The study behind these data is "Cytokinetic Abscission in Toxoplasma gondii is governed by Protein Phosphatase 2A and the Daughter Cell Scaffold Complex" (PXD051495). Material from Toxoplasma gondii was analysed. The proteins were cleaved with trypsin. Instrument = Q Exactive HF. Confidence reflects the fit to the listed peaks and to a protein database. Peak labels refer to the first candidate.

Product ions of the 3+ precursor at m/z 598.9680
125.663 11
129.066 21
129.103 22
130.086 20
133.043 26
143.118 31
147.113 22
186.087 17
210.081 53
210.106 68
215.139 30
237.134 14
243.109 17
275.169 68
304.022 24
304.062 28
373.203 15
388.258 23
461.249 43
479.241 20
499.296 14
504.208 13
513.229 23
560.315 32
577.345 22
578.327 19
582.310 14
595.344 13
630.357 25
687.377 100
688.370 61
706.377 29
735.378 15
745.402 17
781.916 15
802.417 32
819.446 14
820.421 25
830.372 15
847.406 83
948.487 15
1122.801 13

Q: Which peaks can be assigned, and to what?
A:
  147.113 y1
  275.169 y3
  388.258 y4
  630.357 y6
  687.377 y7
  847.406 y8
  578.327 b5
  706.377 b6
  820.421 b8
  948.487 b9
  129.103 y1-H2O
  130.086 y1-NH3
  499.296 y5-NH3
  830.372 y8-NH3
  461.249 b4-H2O
  560.315 b5-H2O
  688.370 b6-H2O
  745.402 b7-H2O
  373.203 b7-H2O²⁺
  802.417 b8-H2O
  215.139 a2
  129.066 int GA
  186.087 int QG
  237.134 int VH
  243.109 int NQ
  133.043 imm(C(cam))

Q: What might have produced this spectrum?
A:
1. EIVHVQGGQC[+57.0215]GNQIGAK	confident, 99%